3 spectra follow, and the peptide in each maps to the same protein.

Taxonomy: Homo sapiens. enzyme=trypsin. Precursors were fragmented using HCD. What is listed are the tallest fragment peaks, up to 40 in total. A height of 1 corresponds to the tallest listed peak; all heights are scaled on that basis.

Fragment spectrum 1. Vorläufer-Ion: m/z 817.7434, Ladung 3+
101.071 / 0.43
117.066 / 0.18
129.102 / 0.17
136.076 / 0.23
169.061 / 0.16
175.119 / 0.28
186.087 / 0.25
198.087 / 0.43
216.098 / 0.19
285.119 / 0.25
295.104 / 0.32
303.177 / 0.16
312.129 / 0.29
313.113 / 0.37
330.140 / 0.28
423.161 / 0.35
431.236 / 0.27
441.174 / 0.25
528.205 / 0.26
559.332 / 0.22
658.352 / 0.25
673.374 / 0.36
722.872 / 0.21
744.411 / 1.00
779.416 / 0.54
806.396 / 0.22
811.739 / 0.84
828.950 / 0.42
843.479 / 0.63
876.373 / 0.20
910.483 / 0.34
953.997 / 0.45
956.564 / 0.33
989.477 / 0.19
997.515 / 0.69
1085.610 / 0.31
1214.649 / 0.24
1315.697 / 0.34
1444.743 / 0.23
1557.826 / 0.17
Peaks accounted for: {"y1 +R": 175.119, "y2 +Q": 303.177, "y3 +Q": 431.236, "y4 +K": 559.332, "y5 +N": 673.374, "y6 +A": 744.411, "y7 +V": 843.479, "y8 +L": 956.564, "y9 +E": 1085.610, "y10 +E": 1214.649, "y11 +T": 1315.697, "y11++": 658.352, "y12 +Q[Deamidated]": 1444.743, "y12++": 722.872, "y13 +L": 1557.826, "y13++": 779.416, "y14++ +V": 828.950, "y15++ +Y": 910.483, "y16++ +S": 953.997, "y17++ +S": 997.515, "b2 +QG": 186.087, "b4 +GS": 330.140, "b2-NH3": 169.061, "b4-H2O": 312.129, "b4-NH3": 313.113, "b5-NH3": 441.174, "b6-NH3": 528.205, "b10-H2O": 989.477, "a1": 101.071, "prec-H2O+++": 811.739, "internal-SQ-H2O": 198.087, "internal-SQ": 216.098, "immonium Y": 136.076}
Peptide: QGGSQSSYVLQ[Deamidated]TEELVANKQQR
Estimated confidence: almost certain, 99%

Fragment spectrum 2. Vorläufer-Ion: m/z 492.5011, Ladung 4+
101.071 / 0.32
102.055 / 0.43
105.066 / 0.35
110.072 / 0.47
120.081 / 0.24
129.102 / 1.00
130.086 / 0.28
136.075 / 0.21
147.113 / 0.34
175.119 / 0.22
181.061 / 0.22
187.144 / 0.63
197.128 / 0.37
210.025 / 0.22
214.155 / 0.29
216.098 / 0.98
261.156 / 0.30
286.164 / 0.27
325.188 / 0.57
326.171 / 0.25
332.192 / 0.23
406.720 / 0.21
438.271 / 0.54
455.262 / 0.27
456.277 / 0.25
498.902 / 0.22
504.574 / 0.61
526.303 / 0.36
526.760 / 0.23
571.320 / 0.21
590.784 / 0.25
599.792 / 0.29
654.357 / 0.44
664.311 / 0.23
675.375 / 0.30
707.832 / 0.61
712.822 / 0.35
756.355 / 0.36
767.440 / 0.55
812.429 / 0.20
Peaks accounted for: {"y1 +K": 147.113, "y2 +N": 261.156, "y3 +A": 332.192, "y6 +SQK": 675.375, "y7 +H": 812.429, "y7++": 406.720, "y10++ +EQE": 599.792, "y11++ +Q[Deamidated]": 664.311, "y12++ +S": 707.832, "y13++ +P": 756.355, "y13+++": 504.574, "b4": 456.277, "y1-H2O": 129.102, "y1-NH3": 130.086, "y5-NH3": 571.320, "y5-NH3++": 286.164, "y9-NH3++": 526.760, "y10-H2O++": 590.784, "b3-H2O": 325.188, "b3-NH3": 326.171, "b4-H2O": 438.271, "a1": 101.071, "a2": 214.155, "internal-SQ": 216.098, "immonium E": 102.055, "immonium H": 110.072}
Peptide: QITIPSQ[Deamidated]EQEHSQKANK
Estimated confidence: highly likely, 95%
Could also be: QITIPSQEQ[Deamidated]EHSQKANK [less likely, 5%]
Positional isomers that this scan does not fully resolve.

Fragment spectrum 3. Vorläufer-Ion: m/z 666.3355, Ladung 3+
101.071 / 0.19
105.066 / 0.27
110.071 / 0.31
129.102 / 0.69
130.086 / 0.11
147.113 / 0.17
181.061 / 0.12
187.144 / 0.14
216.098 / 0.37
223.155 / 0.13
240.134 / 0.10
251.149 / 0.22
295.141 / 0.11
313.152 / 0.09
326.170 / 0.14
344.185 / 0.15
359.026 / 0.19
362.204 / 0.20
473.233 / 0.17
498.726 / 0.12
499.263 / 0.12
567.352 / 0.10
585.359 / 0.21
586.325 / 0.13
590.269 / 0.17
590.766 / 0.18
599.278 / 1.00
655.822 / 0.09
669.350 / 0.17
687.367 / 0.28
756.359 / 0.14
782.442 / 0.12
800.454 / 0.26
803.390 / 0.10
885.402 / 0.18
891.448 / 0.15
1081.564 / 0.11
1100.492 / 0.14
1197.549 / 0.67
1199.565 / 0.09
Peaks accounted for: {"y1 +K": 147.113, "y3 +SQ": 362.204, "y4 +H": 499.263, "y6 +QE": 756.359, "y7 +E": 885.402, "y9 +SQ": 1100.492, "y10 +P": 1197.549, "y10++": 599.278, "y11++ +I": 655.822, "y15++": 891.448, "b2 +SQ": 216.098, "b4 +KQ[Deamidated]": 473.233, "b5 +I": 586.325, "b6 +T": 687.367, "b6++": 344.185, "b7 +I": 800.454, "y1-H2O": 129.102, "y1-NH3": 130.086, "y8-NH3++": 498.726, "y10-H2O++": 590.269, "y10-NH3++": 590.766, "b6-H2O": 669.350, "b7-H2O": 782.442, "internal-PSQ-H2O": 295.141, "internal-PSQ": 313.152, "immonium Q": 101.071, "immonium H": 110.071}
Peptide: SQKQ[Deamidated]ITIPSQEQEHSQK
Estimated confidence: almost certain, 98%

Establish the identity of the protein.
Semenogelin-1 (SEMG1, P04279).

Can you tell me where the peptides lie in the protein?
QGGSQSSYVLQTEELVANKQQR (187-208), SQKQITIPSQEQEHSQK (326-342), QITIPSQEQEHSQKANK (329-345).

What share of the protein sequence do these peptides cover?
The peptides cover 42 of the 462 residues, i.e. 9%.